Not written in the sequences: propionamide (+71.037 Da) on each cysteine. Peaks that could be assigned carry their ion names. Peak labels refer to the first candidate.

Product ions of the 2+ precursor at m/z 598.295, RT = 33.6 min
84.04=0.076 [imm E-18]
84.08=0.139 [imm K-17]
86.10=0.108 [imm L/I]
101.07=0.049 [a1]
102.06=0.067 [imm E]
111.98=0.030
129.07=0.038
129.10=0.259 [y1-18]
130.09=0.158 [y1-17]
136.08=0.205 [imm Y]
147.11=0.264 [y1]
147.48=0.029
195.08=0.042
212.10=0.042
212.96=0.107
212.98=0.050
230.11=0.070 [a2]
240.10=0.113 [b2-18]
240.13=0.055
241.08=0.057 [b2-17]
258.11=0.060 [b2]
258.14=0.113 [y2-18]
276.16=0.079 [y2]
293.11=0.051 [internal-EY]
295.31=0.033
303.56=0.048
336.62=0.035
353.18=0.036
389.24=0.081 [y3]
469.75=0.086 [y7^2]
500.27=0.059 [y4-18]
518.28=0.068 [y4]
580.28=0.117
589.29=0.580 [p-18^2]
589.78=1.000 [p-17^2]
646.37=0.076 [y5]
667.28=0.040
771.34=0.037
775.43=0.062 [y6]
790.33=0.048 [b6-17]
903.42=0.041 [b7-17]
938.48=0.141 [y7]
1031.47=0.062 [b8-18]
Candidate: QEYEKELEK (prob. 0.99)
Modified residues: none
Source protein: ATP synthase peripheral stalk subunit d, mitochondrial (ATP5PD, P13620)
Position in protein: 113-121
Species: Bos taurus
Peptide ends: one end was not made by the enzyme
Order taken from the database: Q1-E2

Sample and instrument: Organism of origin: Bos taurus. Recorded for this sample: strain: German Holstein; material: kidney cortex and medulla; medium: total mixed ration, 15% crude protein. The protease here was trypsin. MS used: Q Exactive HF.